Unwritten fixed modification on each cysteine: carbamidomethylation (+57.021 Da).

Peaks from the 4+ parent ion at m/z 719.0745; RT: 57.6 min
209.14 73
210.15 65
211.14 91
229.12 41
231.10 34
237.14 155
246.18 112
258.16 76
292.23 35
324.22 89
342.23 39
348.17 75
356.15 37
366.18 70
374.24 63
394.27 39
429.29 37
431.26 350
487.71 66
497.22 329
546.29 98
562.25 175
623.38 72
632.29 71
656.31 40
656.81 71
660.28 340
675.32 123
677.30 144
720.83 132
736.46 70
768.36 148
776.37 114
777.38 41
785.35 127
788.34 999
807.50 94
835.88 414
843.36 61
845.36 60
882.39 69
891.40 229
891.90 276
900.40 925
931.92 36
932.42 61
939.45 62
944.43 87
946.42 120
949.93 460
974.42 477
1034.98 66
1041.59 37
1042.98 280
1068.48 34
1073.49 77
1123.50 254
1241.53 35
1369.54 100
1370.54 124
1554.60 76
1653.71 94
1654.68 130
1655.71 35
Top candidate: HVEMYQWVETEESREYTEDGQVK with an M+1 precursor
Conf.: 0.90
Elemental formula: C124H182N32O45S; Monoisotopic mass: 2871.2658 Da; Matched intensity: 73%; Bond coverage: 18 of 22; Protein's organism: Homo sapiens; Precursor neutral mass: 2872.269 Da (M+1 peak)
Marked peaks: y2 (246.18); y3 (374.24); y4 (431.26); y5 (546.29); y6 (675.32); y8 (939.45); y9 (1068.48); y11(2+) (656.31); y12(2+) (720.83); y13(2+) (785.35); y14(2+) (835.88); y15(2+) (900.40); y16(2+) (949.93); y17(2+) (1042.98); b2 (237.14); b3 (366.18); b4 (497.22); b5 (660.28); b6 (788.34); b7 (974.42); b7(2+) (487.71); b8 (1073.49); y14-17 (1653.71); y15-18(2+) (891.40); y15-17(2+) (891.90); b3-18 (348.17); b20-17(2+) (1241.53); a2 (209.14); a5 (632.29); a7 (946.42); int. VE (229.12); int. ET (231.10); y11(2+) M+1 (656.81)

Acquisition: The sample comes from Homo sapiens. Recorded for this sample: strain: U2OS; extract: His10-SUMO-2 conjugate purification (denaturing). Digested with trypsin. The peptide ions were fragmented by HCD.